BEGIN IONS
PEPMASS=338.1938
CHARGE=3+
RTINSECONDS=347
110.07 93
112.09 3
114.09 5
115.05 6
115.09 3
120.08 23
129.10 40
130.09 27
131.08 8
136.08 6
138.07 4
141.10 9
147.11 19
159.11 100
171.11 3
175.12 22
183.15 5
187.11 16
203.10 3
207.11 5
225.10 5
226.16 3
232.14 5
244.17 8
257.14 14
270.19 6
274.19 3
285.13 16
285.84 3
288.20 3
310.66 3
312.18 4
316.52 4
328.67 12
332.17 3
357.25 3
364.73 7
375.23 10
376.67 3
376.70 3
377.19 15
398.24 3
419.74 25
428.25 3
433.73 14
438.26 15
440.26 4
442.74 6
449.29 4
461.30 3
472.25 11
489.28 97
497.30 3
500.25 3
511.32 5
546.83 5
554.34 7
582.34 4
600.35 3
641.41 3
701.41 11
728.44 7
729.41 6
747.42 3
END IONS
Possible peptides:
1. HFSQRPIK	near certain, 99%
Chemical formula: C46H73N15O11
Mass error: -1.8 ppm
Bonds covered: 6 of 7
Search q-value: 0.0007
Precursor neutral mass: 1011.560 Da
Annotated peaks: Imm-H (110.07); Imm-R-NH3 (112.09); Imm-F (120.08); y1-H2O+ (129.10); y1-NH3+ (130.09); y1+ (147.11); a2+ (257.14); b2+ (285.13); b5++ (328.67); y3+ (357.25); y6++ (364.73); b6++ (377.19); b7++ (433.73); y7++ (438.26); y5+ (641.41); y6+ (728.44)

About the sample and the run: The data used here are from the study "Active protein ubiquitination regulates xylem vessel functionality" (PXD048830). Taxon: Arabidopsis thaliana. Recorded for this sample: material: seedling; treatment: dexamethasone (DEX); dose: 10 uM; time: 6 h; medium: Murashige and Skoog medium; extract: ubiquitin remnant (K-ε-GG) peptide immunoprecipitation. The protease used was trypsin. Instrument and fragmentation method: Q Exactive Plus, HCD.